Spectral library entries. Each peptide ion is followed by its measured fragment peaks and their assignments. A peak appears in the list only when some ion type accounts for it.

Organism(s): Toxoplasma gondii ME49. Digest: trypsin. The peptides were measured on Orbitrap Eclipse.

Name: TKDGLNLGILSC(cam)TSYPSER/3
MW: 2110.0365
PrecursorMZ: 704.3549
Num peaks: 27
133.04 8 imm C(cam)
136.08 18 imm Y
173.13 10 int. LS-CO
175.12 18 y1+
201.12 16 int. LS
244.63 8 y4++
248.07 7 int. SC(cam)
411.19 6 y7-H2O++
471.22 15 y4-NH3+
488.25 100 y4+
629.33 15 b6+
651.31 45 y5+
738.34 83 y6+
742.41 10 b7+
781.43 7 b8-H2O+
782.41 8 b8-NH3+
799.43 39 b8+
839.39 79 y7+
894.50 8 b9-H2O+
895.49 8 b9-NH3+
912.52 58 b9+
999.42 53 y8+
1025.60 16 b10+
1068.45 6 y9-H2O+
1086.45 85 y9+
1094.62 6 b11-H2O+
1199.53 31 y10+
Confidence: 98%

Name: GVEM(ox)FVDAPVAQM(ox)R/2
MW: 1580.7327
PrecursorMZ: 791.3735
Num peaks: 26
101.07 9 imm Q
120.08 17 imm F
129.10 40 a2+
157.10 16 b2+
175.12 45 y1+
284.12 12 int. DAP
286.14 21 b3+
386.21 10 y3-CH4SO+
394.18 11 int. M(ox)FV
457.25 20 y4-CH4SO+
521.25 14 y4+
552.25 16 a5+
580.24 16 b5+
615.31 23 b6-CH4SO+
653.37 77 y6-CH4SO+
717.37 75 y6+
724.41 55 y7-CH4SO+
782.36 9 p-H2O++
782.85 20 p-NH3++
788.40 69 y7+
839.43 100 y8-CH4SO+
903.43 83 y8+
938.50 59 y9-CH4SO+
1002.50 54 y9+
1085.56 44 y10-CH4SO+
1149.56 29 y10+
Confidence: 99%

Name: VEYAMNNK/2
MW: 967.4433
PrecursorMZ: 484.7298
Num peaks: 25
84.04 11 imm E-H2O
84.08 27 imm K-NH3
87.05 6 imm N
102.05 23 imm E
104.05 7 imm M
129.10 38 y1-H2O+
130.09 13 y1-NH3+
136.08 41 imm Y
147.11 15 y1+
201.12 100 a2+
207.11 12 int. YA-CO
229.12 60 b2+
235.11 13 int. YA
244.13 11 y2-NH3+
246.09 5 int. MN
261.16 18 y2+
358.17 11 y3-NH3+
375.20 24 y3+
489.22 6 y4-NH3+
506.24 32 y4+
577.28 34 y5+
723.32 9 y6-NH3+
740.34 73 y6+
851.37 7 y7-H2O+
869.38 21 y7+
Confidence: 99%

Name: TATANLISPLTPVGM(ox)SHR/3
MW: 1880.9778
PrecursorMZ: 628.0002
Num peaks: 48
145.10 27 a2+
169.13 8 int. PV-CO
173.09 24 b2+
175.12 10 y1+
183.15 9 int. PL-CO
197.13 5 int. PV
200.14 6 int. NL-CO
211.14 8 int. PL
228.13 9 int. NL
256.13 12 b3-H2O+
274.14 7 b3+
287.13 10 int. TAN
294.18 5 int. PLT-H2O
298.18 5 int. ISP
299.17 10 int. ANL
312.19 14 int. PLT
327.17 6 b4-H2O+
341.22 4 int. NLI
368.20 8 y7-CH4SO++
399.22 8 int. SPLT
400.20 37 y7++
441.21 5 b5-H2O+
442.20 10 b5-NH3+
450.72 15 y8++
459.22 5 b5+
539.27 11 y5-CH4SO+
546.78 12 y10-H2O++
554.30 9 b6-H2O+
555.28 8 b6-NH3+
555.79 20 y10++
572.30 10 b6+
599.31 15 y11++
603.27 22 y5+
638.33 7 y6-CH4SO+
655.85 5 y12++
702.34 10 y6+
735.39 47 y7-CH4SO+
754.41 8 b8-H2O+
799.39 100 y7+
836.43 15 y8-CH4SO+
900.44 28 y8+
995.52 6 y9-H2O+
1013.52 9 y9+
1046.57 14 y10-CH4SO+
1110.57 28 y10+
1133.60 13 y11-CH4SO+
1197.61 25 y11+
1310.68 5 y12+
Confidence: 99%